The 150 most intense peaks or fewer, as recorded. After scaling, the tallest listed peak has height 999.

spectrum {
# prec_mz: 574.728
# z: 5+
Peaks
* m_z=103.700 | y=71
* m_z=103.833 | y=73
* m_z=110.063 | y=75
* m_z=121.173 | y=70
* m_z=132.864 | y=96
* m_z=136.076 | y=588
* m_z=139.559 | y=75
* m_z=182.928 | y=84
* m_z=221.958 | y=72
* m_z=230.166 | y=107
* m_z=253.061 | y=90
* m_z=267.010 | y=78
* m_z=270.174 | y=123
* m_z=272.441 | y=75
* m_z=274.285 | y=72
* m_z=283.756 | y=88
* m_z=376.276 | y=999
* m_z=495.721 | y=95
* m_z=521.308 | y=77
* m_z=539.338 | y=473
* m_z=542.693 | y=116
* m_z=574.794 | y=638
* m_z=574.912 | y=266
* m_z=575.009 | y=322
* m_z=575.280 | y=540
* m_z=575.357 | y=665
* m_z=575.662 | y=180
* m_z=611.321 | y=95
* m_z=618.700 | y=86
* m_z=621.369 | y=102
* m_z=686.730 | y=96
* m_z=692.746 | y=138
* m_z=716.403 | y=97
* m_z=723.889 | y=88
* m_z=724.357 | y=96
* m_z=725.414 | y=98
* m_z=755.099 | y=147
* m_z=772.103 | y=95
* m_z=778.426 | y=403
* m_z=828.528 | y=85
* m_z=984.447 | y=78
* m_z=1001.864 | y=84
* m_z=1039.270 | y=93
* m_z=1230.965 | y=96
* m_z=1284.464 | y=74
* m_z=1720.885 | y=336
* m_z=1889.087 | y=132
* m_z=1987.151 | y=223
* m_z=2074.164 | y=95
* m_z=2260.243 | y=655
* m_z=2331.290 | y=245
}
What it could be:
* LILEK[TMT6plex]YHDGTK[TMT6plex]MVSADAYK[TMT6plex] | 0.60
Peak annotations:
* 136.076 = imm Y
* 270.174 = y2^2+
* 376.276 = y1
* 539.338 = y2
* 621.369 = b8^2+
* 725.414 = y4
* 778.426 = y5-18
* 1987.151 = b13
* 2074.164 = b14
* 2260.243 = b16
* 2331.290 = b17

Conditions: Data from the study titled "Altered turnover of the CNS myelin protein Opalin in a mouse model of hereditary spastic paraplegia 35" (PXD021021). The specimen is from Mus musculus. Conditions of this sample: material: brain myelin; mixed conditions: wild type and FA2H knockout at 6, 13 and 17 months. Proteins were digested with trypsin. Mass spectrometer: LTQ Orbitrap Velos. Multiply charged fragments may be listed at their singly charged m/z, since the data were charge-deconvoluted.